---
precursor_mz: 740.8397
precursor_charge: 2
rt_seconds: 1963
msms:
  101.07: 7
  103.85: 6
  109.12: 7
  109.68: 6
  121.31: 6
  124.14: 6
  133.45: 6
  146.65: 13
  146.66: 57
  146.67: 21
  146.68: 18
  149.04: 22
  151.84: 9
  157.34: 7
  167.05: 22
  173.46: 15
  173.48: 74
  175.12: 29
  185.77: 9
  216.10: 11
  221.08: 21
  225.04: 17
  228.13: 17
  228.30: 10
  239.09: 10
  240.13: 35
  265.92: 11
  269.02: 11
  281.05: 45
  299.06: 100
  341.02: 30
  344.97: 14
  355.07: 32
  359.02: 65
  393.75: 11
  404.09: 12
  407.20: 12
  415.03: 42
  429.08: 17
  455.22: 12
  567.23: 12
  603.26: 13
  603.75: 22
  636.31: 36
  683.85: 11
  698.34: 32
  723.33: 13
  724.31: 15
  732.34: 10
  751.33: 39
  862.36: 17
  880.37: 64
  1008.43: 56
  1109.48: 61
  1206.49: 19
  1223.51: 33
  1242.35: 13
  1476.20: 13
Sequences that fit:
1. GSLNTQEDTQTMR (99%)
Molecular formula: C57H97N19O25S
Intensity explained: 34%
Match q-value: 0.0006
Order taken from the database: G1-L3, T9-Q10, T11-M12
Peak annotations:
- 101.07: imm. Q
- 175.12: y1
- 240.13: b3-18
- 407.20: y3
- 455.22: b5-18
- 603.26: y10-18^2+
- 603.75: y10-17^2+
- 636.31: y5
- 751.33: y6
- 862.36: y7-18
- 880.37: y7
- 1008.43: y8
- 1109.48: y9
- 1206.49: y10-17
- 1223.51: y10

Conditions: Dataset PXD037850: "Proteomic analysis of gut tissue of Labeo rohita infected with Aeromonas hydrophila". The analysed material came from Labeo rohita. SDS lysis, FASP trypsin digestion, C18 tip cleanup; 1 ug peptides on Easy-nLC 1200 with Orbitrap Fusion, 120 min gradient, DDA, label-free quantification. Protease used: trypsin. The peptide ions were fragmented by HCD; the mass spectrometer was Orbitrap Fusion.